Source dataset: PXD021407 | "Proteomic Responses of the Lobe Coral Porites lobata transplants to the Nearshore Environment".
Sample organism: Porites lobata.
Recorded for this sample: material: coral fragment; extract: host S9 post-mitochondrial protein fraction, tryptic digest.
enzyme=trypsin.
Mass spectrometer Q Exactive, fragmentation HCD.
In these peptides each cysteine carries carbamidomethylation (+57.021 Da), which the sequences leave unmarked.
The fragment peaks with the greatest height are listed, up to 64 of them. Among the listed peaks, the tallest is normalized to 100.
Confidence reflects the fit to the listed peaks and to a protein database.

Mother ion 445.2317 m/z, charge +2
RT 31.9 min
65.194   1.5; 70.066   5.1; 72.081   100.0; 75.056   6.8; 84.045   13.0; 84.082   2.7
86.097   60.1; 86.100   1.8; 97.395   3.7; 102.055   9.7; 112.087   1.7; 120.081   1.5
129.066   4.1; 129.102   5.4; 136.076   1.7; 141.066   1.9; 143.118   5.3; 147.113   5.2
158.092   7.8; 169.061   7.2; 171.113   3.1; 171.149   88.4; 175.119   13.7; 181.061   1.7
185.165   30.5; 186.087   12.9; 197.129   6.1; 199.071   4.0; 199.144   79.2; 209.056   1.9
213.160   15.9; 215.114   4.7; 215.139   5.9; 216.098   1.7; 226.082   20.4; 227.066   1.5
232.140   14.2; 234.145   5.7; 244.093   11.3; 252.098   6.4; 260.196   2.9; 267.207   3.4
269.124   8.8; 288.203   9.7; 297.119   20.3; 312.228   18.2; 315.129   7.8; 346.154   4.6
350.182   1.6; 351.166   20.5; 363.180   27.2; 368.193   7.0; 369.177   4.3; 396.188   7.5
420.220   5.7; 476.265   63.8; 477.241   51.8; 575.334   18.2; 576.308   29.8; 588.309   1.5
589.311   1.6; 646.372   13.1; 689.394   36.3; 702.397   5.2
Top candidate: ENAVIMGR
Posterior probability: 0.99
PTMs: none; Monoisotopic mass: 888.4487 Da; Explained intensity: 52%; Backbone bonds with an ion: 6 of 7; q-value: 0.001; Source protein: dihydrofolate reductase (PLOB_00031405, A0ABN8NWB1); Protein positions: 48-55
Marked peaks:
175.119,y1
232.140,y2
363.180,y3
476.265,y4
575.334,y5
646.372,y6
244.093,b2
315.129,b3
158.092,y1-NH3
215.114,y2-NH3
346.154,y3-NH3
226.082,b2-H2O
227.066,b2-NH3
297.119,b3-H2O
396.188,b4-H2O
102.055,a1
216.098,a2
143.118,int. AV-CO
171.113,int. AV
185.165,int. VI-CO
186.087,int. NA
213.160,int. VI
72.081,immonium V
84.045,immonium E-H2O
86.097,immonium L/I
112.087,immonium R-NH3